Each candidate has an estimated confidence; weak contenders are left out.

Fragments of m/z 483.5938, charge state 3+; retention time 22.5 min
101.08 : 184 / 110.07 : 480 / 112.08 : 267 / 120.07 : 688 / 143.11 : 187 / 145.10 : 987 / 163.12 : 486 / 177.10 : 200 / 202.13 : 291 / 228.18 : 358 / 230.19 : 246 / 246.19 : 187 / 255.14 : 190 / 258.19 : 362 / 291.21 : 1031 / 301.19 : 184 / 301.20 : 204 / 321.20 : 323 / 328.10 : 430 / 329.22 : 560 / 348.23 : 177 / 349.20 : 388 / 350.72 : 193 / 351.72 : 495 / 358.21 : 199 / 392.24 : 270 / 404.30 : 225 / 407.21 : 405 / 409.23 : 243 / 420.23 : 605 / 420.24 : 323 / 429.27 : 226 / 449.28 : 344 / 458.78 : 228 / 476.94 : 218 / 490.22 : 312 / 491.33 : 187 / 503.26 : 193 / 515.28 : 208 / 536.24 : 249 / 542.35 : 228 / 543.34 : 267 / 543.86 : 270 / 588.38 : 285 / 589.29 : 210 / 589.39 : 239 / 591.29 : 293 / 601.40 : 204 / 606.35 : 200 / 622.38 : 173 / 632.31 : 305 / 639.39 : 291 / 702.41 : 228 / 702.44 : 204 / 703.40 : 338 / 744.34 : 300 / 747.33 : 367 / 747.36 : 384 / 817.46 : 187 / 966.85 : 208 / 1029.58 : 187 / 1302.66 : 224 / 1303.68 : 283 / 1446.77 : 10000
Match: (itraq4)-GFAPDDTGK(itraq4)PR
How sure: 90%
PTMs: an iTRAQ 4-plex tag on the N-terminus and an iTRAQ 4-plex tag on K9; Monoisotopic mass: 1447.7663 Da; Bonds covered: 6 of 10; Source protein: Probable sphingolipid transporter spinster homolog 2 (At5g64500, Q9FLG8); Taxon: Arabidopsis thaliana; Measured neutral mass: 1447.760 Da; Order taken from the database: P4-D5, G8-R11
Peak identities: 202.13 [b1], 255.14 [y2-NH3], 301.20 [y4²⁺], 321.20 [a2], 349.20 [b2], 351.72 [y5²⁺], 392.24 [a3], 409.23 [y6²⁺], 420.24 [b3], 515.28 [y8²⁺], 601.40 [y4], 632.31 [b5], 702.44 [y5], 747.33 [b6], 817.46 [y6]

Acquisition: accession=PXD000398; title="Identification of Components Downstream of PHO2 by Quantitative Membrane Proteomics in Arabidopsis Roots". Sample source (organism): Arabidopsis thaliana. Recorded for this sample: material: root; fraction: SCX fraction 48. Peptides were generated by digestion with trypsin. Measurements were performed with TripleTOF 5600 as the instrument.